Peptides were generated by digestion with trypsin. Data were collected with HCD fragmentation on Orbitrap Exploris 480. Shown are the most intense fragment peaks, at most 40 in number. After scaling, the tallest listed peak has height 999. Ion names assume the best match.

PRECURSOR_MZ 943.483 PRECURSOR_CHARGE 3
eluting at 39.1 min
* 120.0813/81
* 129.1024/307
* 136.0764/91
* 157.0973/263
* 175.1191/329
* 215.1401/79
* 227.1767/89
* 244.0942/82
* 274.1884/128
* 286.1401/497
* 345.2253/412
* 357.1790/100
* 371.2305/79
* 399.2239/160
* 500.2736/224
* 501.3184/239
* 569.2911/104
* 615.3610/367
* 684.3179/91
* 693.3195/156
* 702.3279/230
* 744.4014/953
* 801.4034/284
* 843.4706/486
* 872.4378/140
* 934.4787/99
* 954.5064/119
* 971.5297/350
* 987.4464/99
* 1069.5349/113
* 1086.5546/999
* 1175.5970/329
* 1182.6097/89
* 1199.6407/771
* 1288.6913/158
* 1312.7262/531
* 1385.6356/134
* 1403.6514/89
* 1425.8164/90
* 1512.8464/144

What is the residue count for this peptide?
It contains 27 residues.

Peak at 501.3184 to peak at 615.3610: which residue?
A residue mass of 114.0429, that of asparagine (N), matches the observed gap of 114.0426.

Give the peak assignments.
- y1, 175.1191
- y2, 274.1884
- y3, 345.2253
- y5, 501.3184
- y6, 615.3610
- y7, 744.4014
- y8, 843.4706
- y9, 971.5297
- y10, 1086.5546
- y11, 1199.6407
- y12, 1312.7262
- y13, 1425.8164
- y14, 1512.8464
- b2, 157.0973
- b3, 286.1401
- b4, 399.2239
- b5, 500.2736
- b7, 702.3279
- b8, 801.4034
- b9, 872.4378
- y9-NH3, 954.5064
- y10-NH3, 1069.5349
- y11-NH3, 1182.6097
- b6-H2O, 569.2911
- b7-H2O, 684.3179
- b14-H2O, 1385.6356
- a2, 129.1024
- a4, 371.2305
- IT internal, 215.1401
- II internal, 227.1767
- DQ internal, 244.0942
- LDQ internal, 357.1790

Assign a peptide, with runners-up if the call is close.
GVEITSDVADSNQSIILDQVENGVAVR
Chance of being right: 99%

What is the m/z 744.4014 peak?
Identity of m/z 744.4014: y7 - the last 7 residues (ENGVAVR), charge 1+.

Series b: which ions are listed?
b2, b3, b4, b5, b7, b8 and b9.

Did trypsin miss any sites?
None present.

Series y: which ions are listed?
y1, y2, y3, y5, y6, y7, y8, y9, y10, y11, y12, y13 and y14.